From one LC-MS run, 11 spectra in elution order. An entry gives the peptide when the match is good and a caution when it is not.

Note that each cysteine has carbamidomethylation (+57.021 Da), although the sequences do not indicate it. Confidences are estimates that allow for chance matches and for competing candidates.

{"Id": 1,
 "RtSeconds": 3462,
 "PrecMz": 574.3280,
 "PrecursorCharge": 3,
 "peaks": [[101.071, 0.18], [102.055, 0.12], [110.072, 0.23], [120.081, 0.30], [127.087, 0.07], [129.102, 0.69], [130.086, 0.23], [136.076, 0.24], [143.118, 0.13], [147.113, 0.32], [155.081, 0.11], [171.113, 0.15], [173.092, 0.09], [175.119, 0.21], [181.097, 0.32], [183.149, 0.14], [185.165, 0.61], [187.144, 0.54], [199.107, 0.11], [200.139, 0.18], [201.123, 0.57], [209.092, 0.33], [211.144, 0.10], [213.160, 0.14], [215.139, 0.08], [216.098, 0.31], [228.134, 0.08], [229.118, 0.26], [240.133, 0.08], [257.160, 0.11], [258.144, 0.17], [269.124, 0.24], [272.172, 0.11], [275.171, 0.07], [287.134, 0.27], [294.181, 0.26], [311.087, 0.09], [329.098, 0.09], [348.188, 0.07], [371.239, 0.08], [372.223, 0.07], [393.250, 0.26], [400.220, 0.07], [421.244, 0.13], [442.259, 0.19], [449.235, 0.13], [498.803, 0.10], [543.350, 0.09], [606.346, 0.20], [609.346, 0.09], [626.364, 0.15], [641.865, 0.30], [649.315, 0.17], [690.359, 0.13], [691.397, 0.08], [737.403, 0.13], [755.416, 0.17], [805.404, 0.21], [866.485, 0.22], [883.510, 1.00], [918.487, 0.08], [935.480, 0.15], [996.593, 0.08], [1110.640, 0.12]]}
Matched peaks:
101.071 → imm(Q)
102.055 → a1
129.102 → y1-H2O
130.086 → y1-NH3
147.113 → y1
199.107 → a2
209.092 → b2-H2O
257.160 → y2-H2O
258.144 → y2-NH3
269.124 → internal-ATN-H2O
275.171 → y2
287.134 → internal-ATN
400.220 → internal-ATNL
421.244 → b4-H2O
442.259 → y8^2
498.803 → y9^2
606.346 → y11^2
609.346 → internal-PGRGQL
641.865 → y12^2
691.397 → y13^2
866.485 → y8-NH3
883.510 → y8
918.487 → b9-NH3
996.593 → y9
1110.640 → y10
Match: EPLVATNLPGRGQLQK
Probability correct: 99%
Modifications: none
Calculated monoisotopic mass: 1719.9632 Da
Matched intensity: 43%
Residues the ladder does not order: E1-L3, P9-L14

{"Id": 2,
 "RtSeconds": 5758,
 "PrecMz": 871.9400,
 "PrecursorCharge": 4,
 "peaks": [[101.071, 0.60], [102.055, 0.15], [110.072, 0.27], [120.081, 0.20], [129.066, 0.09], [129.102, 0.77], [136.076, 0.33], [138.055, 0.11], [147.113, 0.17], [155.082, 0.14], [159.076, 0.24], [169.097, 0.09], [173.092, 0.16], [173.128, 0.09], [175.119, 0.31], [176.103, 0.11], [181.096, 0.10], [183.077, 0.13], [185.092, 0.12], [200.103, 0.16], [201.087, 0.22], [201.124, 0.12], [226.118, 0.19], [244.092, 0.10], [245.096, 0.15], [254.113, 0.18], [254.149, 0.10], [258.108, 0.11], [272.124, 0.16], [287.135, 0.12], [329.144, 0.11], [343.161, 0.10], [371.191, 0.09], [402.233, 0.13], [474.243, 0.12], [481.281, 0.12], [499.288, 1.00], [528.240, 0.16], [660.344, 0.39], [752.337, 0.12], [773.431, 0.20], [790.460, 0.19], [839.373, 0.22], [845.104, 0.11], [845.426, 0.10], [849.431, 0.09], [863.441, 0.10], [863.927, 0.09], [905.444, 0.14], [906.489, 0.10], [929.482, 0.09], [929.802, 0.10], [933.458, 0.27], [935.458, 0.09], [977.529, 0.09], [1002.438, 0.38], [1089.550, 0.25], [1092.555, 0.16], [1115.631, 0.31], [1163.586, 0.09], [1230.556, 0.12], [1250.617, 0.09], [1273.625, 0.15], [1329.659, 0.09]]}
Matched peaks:
101.071 → imm(Q)
102.055 → a1
110.072 → imm(H)
136.076 → imm(Y)
173.092 → a2
175.119 → y1
183.077 → b2-H2O
201.087 → b2
254.113 → b3-H2O
272.124 → b3
329.144 → internal-AQE
474.243 → y4
660.344 → y6
773.431 → y7
929.482 → y24^3
933.458 → y8
1089.550 → y10
1329.659 → y23^2
Match: EAAQEAVKLCDSYEIRPGKHLGVCISVANNR
Probability correct: 90%
Modifications: only the fixed ones
Calculated monoisotopic mass: 3483.7351 Da
Matched intensity: 34%
Residues the ladder does not order: E1-A2, Q4-V7, L9-L21, G22-V23, S26-V27, A28-N30

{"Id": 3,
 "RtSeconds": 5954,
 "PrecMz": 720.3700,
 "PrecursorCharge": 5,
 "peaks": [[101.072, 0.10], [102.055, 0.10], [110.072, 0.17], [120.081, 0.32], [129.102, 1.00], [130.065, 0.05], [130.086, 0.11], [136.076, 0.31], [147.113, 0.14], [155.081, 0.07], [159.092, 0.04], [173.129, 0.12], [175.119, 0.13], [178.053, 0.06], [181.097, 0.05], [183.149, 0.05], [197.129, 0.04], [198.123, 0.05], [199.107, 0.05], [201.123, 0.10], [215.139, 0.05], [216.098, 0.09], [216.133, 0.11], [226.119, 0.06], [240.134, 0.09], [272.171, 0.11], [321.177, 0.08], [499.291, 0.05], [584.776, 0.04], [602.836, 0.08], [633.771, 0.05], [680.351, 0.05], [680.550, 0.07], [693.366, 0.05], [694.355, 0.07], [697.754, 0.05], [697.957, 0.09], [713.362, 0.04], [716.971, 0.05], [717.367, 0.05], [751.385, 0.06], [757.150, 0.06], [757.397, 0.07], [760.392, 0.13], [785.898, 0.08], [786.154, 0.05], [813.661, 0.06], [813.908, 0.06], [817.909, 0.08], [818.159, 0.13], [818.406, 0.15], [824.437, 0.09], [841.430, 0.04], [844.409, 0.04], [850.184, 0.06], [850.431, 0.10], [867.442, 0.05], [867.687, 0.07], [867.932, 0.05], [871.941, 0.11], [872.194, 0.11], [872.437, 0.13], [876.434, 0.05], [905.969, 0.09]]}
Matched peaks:
101.072 → imm(Q)
102.055 → imm(E)
129.102 → y1-H2O
130.086 → y1-NH3
136.076 → imm(Y)
147.113 → y1
173.129 → a2
201.123 → b2
216.133 → y2-H2O
321.177 → y3
602.836 → y10^2
751.385 → y13-H2O^2
760.392 → y13^2
824.437 → y14^2
905.969 → y15^2
Match: LSKEDIERMVQEAEKYKAEDEKQRDKVSSK as its M+1 isotope
Probability correct: 60%

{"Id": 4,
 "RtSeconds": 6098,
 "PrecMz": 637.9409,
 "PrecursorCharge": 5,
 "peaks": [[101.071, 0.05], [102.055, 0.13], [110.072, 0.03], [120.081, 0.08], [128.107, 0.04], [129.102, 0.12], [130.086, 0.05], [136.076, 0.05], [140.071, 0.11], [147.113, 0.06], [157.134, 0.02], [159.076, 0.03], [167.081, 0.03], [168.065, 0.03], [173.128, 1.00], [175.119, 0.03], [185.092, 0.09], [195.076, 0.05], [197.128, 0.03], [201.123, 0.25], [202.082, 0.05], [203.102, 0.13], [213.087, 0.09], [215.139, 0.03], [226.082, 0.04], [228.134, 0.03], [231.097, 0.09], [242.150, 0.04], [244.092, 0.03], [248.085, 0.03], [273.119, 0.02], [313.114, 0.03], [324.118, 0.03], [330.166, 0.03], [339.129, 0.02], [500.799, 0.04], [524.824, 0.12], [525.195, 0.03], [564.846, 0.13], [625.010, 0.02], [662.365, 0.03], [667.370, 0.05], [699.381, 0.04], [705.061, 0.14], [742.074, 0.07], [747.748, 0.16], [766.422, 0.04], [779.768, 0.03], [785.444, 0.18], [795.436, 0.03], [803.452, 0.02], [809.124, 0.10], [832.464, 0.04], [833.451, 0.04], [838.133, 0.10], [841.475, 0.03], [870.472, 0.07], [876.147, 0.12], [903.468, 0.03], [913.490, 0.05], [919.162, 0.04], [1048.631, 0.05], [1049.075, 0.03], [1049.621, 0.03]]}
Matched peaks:
101.071 → imm(Q)
102.055 → imm(E)
129.102 → y1-H2O
130.086 → y1-NH3
147.113 → y1
159.076 → internal-SA
173.128 → a2
197.128 → internal-LT-H2O
201.123 → b2
202.082 → internal-NS
203.102 → internal-ET-CO
213.087 → internal-ET-H2O
215.139 → internal-LT
226.082 → internal-EN-H2O
228.134 → internal-QV
231.097 → internal-ET
242.150 → internal-LQ
244.092 → internal-EN
273.119 → internal-NSA
330.166 → b3
564.846 → y10^2
667.370 → y17^3
705.061 → y18^3
747.748 → y19^3
785.444 → y20^3
809.124 → y21^3
838.133 → y22^3
876.147 → y23^3
919.162 → y24^3
Match: SLETENSALQLQVTEREEVRGRELTGLK
Probability correct: 90%
Modifications: none
Calculated monoisotopic mass: 3184.6688 Da
Matched intensity: 69%
Residues the ladder does not order: S1-L2, Q12-E18, V19-L27

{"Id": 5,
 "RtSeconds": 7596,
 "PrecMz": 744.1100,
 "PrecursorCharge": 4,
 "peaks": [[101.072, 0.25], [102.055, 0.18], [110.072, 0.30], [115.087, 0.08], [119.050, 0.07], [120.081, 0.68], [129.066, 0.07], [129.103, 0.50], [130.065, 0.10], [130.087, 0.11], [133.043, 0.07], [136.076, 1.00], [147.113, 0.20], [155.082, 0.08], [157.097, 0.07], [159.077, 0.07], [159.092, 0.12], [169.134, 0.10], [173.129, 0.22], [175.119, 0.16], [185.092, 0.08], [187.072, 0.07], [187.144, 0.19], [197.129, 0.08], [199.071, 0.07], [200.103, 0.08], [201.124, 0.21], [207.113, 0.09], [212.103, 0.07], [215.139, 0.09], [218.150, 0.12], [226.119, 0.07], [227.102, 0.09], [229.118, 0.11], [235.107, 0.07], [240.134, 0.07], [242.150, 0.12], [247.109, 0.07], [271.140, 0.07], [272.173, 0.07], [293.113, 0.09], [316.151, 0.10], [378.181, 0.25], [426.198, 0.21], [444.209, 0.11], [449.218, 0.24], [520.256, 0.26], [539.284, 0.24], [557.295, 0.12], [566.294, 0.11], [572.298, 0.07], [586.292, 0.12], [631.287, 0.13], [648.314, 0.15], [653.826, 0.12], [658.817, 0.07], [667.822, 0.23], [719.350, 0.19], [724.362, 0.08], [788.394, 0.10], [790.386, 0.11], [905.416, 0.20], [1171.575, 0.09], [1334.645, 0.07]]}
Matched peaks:
101.072 → imm(Q)
102.055 → imm(E)
110.072 → imm(H)
120.081 → imm(F)
129.103 → y1-H2O
130.087 → y1-NH3
133.043 → imm(C(cam))
136.076 → imm(Y)
147.113 → y1
159.077 → internal-DA-CO
187.072 → internal-DA
187.144 → a2
197.129 → b2-H2O
200.103 → internal-AQ
201.124 → y2-NH3
207.113 → internal-SF-CO
215.139 → b2
218.150 → y2
229.118 → internal-ID
235.107 → internal-SF
242.150 → internal-IQ
271.140 → internal-AAQ
293.113 → internal-YE
316.151 → y6-NH3^2
378.181 → y3
444.209 → y9-H2O^2
449.218 → y4
520.256 → y5
566.294 → b5
586.292 → b11^2
631.287 → y6-NH3
648.314 → y6
658.817 → b12-H2O^2
667.822 → b12^2
719.350 → y7
724.362 → b13^2
788.394 → b14^2
790.386 → y8
905.416 → y9
1171.575 → b11
1334.645 → b12
Match: TIDHVKGDSFAYIQYESLDAAQAACAK as its M+1 isotope
Probability correct: 90%
Modifications: only the fixed ones
Calculated monoisotopic mass: 2971.4022 Da
Matched intensity: 75%
Residues the ladder does not order: T1-I2, D3-V5, K6-A11, Y15-L18

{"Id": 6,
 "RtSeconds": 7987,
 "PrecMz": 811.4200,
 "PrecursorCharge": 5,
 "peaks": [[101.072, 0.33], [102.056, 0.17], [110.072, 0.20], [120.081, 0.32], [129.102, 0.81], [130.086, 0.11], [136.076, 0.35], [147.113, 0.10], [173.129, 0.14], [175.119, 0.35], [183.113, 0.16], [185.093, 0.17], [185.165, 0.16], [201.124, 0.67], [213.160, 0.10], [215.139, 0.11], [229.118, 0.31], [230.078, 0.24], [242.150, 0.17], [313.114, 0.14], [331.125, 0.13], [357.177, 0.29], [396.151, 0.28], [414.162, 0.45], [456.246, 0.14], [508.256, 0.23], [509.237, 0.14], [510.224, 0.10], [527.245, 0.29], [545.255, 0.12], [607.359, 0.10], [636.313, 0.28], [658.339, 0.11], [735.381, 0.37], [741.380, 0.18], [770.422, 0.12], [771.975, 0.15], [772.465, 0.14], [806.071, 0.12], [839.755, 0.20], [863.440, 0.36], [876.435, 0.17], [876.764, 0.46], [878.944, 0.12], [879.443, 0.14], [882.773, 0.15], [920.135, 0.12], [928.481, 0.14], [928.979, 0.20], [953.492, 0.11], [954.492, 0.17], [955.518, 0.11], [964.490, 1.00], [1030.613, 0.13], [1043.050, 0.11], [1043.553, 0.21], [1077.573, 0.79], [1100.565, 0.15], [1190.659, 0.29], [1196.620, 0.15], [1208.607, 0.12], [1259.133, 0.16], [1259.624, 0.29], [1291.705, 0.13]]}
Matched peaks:
101.072 → imm(Q)
102.056 → imm(E)
136.076 → imm(Y)
175.119 → y1
201.124 → a2
229.118 → b2
357.177 → b3
456.246 → b4
607.359 → y5
770.422 → y6
806.071 → y20^3
839.755 → y21^3
878.944 → y14^2
879.443 → y14^2+i
920.135 → y23^3
928.481 → y15^2
928.979 → y15^2+i
954.492 → b9
1043.050 → y17^2
1043.553 → y17^2+i
1100.565 → y18^2
1196.620 → b11
1208.607 → y20^2
1259.133 → y21^2
1259.624 → y21^2+i
Match: DLQVKPGESLEVIQTTDDTKVLCRNEEGKYGYVLR
Probability correct: 90%
Modifications: only the fixed ones
Calculated monoisotopic mass: 4052.0525 Da
Matched intensity: 35%
Residues the ladder does not order: D1-L2, K5-S9, L10-E11, I13-Q14, T16-D17, T19-K20, L22-K29, G31-L34

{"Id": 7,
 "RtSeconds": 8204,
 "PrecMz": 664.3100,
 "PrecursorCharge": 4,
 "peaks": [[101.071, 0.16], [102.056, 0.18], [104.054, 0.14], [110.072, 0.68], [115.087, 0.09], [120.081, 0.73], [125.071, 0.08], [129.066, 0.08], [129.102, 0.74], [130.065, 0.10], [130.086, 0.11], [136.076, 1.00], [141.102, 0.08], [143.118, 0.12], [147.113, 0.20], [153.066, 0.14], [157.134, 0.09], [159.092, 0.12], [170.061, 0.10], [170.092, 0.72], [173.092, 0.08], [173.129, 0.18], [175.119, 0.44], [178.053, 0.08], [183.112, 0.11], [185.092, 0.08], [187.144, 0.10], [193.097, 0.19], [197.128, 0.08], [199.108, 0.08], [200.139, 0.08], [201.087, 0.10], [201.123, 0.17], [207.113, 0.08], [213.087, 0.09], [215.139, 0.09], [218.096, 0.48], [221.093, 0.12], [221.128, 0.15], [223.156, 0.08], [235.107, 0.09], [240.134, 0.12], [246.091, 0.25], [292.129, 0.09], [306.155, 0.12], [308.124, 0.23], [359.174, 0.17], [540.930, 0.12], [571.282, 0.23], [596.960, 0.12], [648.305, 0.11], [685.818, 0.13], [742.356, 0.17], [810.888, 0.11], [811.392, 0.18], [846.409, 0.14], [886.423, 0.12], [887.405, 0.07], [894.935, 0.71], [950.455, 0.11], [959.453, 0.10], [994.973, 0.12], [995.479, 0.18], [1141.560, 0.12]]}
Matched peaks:
101.071 → imm(Q)
102.056 → imm(E)
104.054 → imm(M)
110.072 → imm(H)
120.081 → imm(F)
136.076 → imm(Y)
173.092 → internal-AE-CO
173.129 → internal-LS-CO
175.119 → y1
183.112 → internal-LS-H2O
193.097 → internal-GY-CO
201.087 → internal-AE
201.123 → internal-LS
207.113 → internal-YA-CO
218.096 → a2
221.093 → internal-GY
235.107 → internal-YA
246.091 → b2
292.129 → internal-GYA
306.155 → internal-PAH
308.124 → internal-SGY
359.174 → b3
540.930 → y12^3
571.282 → y8^2
596.960 → y14^3
685.818 → y10^2
742.356 → y11^2
810.888 → y12^2
811.392 → y12^2+i
846.409 → y13^2
886.423 → y14-NH3^2
894.935 → y14^2
950.455 → y15-H2O^2
959.453 → y15^2
994.973 → y16^2
995.479 → y16^2+i
1141.560 → y8
Match: NMLSGYAEPAHINDFMFEQQRR
Probability correct: 99%
Modifications: none
Calculated monoisotopic mass: 2653.2166 Da
Matched intensity: 68%
Residues the ladder does not order: N1-M2, S4-Y6, N13-D14, F15-R21

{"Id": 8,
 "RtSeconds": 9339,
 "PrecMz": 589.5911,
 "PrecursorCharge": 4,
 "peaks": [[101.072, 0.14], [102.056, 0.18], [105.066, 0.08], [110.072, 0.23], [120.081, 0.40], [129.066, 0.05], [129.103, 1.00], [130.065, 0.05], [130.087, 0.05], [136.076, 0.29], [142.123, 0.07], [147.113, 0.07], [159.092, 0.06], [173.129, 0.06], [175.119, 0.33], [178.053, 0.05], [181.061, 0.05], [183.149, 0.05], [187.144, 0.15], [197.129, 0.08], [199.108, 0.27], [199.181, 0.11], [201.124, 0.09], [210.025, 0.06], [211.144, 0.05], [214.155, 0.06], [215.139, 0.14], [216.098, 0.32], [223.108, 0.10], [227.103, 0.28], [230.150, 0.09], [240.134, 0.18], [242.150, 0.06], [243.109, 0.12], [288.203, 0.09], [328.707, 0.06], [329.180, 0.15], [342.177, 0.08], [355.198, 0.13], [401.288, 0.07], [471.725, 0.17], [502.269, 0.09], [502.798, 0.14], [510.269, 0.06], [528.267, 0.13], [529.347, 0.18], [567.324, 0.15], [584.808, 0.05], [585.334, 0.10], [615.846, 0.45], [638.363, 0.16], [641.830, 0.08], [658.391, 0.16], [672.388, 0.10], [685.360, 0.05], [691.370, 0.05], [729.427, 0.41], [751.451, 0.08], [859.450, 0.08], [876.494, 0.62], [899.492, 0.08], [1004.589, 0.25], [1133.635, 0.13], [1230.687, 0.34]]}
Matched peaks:
101.072 → imm(Q)
102.056 → imm(E)
120.081 → imm(F)
175.119 → y1
183.149 → internal-LP-CO
187.144 → a2
197.129 → b2-H2O
199.108 → internal-PE-CO
211.144 → internal-LP
214.155 → internal-QL-CO
215.139 → b2
216.098 → internal-SQ
227.103 → internal-PE
230.150 → internal-TK
242.150 → internal-QL
243.109 → internal-NQ
288.203 → y2
329.180 → internal-SQL
342.177 → internal-NQV
355.198 → internal-PEK
401.288 → y3
502.269 → internal-PEKF
502.798 → y8^2
529.347 → y4
567.324 → y9^2
585.334 → b5
615.846 → y10^2
658.391 → y5
672.388 → y11^2
729.427 → y6
876.494 → y7
899.492 → b8
1004.589 → y8
1133.635 → y9
1230.687 → y10
Match: ITKNQVSQLLPEKFAEQLIR
Probability correct: 99%
Modifications: none
Calculated monoisotopic mass: 2354.3322 Da
Matched intensity: 64%
Residues the ladder does not order: I1-T2, K3-Q5, V6-Q8

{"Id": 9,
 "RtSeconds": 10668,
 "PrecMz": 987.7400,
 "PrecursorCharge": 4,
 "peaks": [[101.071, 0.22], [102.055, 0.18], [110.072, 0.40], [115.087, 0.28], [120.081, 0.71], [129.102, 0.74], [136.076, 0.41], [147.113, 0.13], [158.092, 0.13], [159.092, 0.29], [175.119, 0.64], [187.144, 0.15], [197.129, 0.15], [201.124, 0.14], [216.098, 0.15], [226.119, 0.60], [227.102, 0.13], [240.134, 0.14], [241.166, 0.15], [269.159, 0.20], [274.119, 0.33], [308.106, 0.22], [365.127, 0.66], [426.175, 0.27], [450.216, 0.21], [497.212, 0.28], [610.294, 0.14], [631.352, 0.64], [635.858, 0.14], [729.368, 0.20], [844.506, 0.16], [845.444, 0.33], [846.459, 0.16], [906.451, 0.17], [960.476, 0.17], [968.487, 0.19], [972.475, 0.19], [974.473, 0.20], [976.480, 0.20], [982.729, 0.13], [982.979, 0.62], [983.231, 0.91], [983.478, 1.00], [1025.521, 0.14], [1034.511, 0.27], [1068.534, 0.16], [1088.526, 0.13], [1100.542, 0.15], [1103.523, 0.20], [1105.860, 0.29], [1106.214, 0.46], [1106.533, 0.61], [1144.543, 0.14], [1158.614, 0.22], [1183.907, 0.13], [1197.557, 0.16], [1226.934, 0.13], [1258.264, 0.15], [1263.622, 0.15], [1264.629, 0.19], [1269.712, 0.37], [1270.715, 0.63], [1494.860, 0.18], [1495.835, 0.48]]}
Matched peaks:
101.071 → imm(Q)
102.055 → imm(E)
120.081 → imm(F)
158.092 → y1-NH3
175.119 → y1
631.352 → y6
845.444 → y8
960.476 → y9
968.487 → y17^2
983.231 → p-H2O^4
983.478 → p-NH3^4
1068.534 → y19^2
1088.526 → y10
1103.523 → y28^3
1106.533 → b27^3
1144.543 → b28^3
1183.907 → y30^3
1197.557 → y21^2
1226.934 → y31^3
Match: LREKLQEEMLQREEAEN[Deamidated]TLQSFRQDVDNASLAR
Probability correct: 50%
Also possible: LREKLQEEMLQREEAENTLQ[Deamidated]SFRQDVDNASLAR, 25%
The fragments leave the site open.

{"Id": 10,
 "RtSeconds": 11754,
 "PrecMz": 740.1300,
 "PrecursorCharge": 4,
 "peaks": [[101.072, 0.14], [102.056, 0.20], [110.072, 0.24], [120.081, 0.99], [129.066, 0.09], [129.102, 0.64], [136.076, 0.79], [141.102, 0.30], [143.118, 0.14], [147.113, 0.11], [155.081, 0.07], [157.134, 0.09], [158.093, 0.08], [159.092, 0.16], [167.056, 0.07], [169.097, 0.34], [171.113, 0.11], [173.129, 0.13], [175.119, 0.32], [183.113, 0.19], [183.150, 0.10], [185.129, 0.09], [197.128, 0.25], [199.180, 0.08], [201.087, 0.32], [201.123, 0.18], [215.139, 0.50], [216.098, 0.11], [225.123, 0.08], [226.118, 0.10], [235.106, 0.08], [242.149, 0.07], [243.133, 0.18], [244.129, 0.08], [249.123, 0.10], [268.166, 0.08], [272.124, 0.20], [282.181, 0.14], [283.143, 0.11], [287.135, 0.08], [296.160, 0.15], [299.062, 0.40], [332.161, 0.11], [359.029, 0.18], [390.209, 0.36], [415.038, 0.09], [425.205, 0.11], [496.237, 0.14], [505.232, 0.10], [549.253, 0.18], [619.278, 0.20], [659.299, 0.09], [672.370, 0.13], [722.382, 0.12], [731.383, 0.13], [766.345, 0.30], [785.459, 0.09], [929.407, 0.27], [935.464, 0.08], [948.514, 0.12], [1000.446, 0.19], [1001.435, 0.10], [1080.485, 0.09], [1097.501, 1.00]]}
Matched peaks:
101.072 → imm(Q)
102.056 → a1
120.081 → imm(F)
136.076 → imm(Y)
141.102 → internal-PA-CO
143.118 → internal-LG-CO
157.134 → internal-IA-CO
158.093 → y1-NH3
169.097 → internal-PA
171.113 → internal-LG
173.129 → internal-TV-CO
175.119 → y1
183.113 → internal-TV-H2O
185.129 → internal-IA
197.128 → internal-VP
201.087 → internal-AE
201.123 → internal-TV
215.139 → a2
216.098 → internal-TN
225.123 → b2-H2O
235.106 → internal-AY
243.133 → b2
268.166 → internal-VPA
272.124 → internal-AEA
287.135 → internal-TNA
296.160 → b3-H2O
332.161 → internal-PAY
390.209 → y3
425.205 → b4-H2O
496.237 → b5-H2O
505.232 → y4
549.253 → y9^2
619.278 → y5
659.299 → b6-H2O
722.382 → b14-H2O^2
731.383 → b14^2
766.345 → y6
929.407 → y7
1000.446 → y8
1080.485 → y9-NH3
1097.501 → y9
Match: EIAEAYLGKTVTNAVVTVPAYFNDSQR as its M+1 isotope
Probability correct: 75%
Also possible: EIAEAYLGKTVTN[Deamidated]AVVTVPAYFNDSQR, 10%
Deamidation and a 13C precursor both add about 1 Da.

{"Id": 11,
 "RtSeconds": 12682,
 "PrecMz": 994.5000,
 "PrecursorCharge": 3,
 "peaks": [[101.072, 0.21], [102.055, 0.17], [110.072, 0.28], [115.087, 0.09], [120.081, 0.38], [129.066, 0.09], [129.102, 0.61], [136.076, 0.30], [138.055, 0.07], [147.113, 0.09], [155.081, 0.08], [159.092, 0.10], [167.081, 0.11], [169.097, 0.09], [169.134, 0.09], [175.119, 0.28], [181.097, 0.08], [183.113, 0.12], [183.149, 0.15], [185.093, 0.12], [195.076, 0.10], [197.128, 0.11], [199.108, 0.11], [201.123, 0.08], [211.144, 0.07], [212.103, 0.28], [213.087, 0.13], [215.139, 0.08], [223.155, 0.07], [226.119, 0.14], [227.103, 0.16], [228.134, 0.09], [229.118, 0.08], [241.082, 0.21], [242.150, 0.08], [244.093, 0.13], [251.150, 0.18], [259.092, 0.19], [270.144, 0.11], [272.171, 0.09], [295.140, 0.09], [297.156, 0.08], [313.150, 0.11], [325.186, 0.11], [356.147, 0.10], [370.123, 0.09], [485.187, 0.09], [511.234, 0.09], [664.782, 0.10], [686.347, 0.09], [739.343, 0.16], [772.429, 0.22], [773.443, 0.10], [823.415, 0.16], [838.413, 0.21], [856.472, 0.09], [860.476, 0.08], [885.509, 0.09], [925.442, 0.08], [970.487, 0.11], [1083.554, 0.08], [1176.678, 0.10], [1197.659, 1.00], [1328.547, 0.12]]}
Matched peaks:
101.072 → imm(Q)
102.055 → imm(E)
110.072 → imm(H)
175.119 → y1
223.155 → a2
251.150 → b2
295.140 → internal-PSQ-H2O
313.150 → internal-PSQ
511.234 → b4
664.782 → b11^2
739.343 → b6
772.429 → y7
838.413 → b7
885.509 → y8
925.442 → b8
1197.659 → y11
1328.547 → b11
Match: HLMELDVSCNEIQTIPSQIGNLEALR as its M+1 isotope
Probability correct: 85%
Modifications: only the fixed ones
Calculated monoisotopic mass: 2979.4794 Da
Matched intensity: 36%
Residues the ladder does not order: H1-L2, M3-E4, L5-D6, C9-E11, I12-I15, P16-Q18, G20-L25

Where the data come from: Sampled organism(s): Homo sapiens. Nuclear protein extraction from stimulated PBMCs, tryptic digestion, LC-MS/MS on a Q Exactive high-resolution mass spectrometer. The sample: material: peripheral blood mononuclear cells; treatment: inflammatory stimulation; extract: nuclear proteins; method: Q Exactive LC-MS/MS. Proteolysis: trypsin. MS/MS fragmentation: HCD.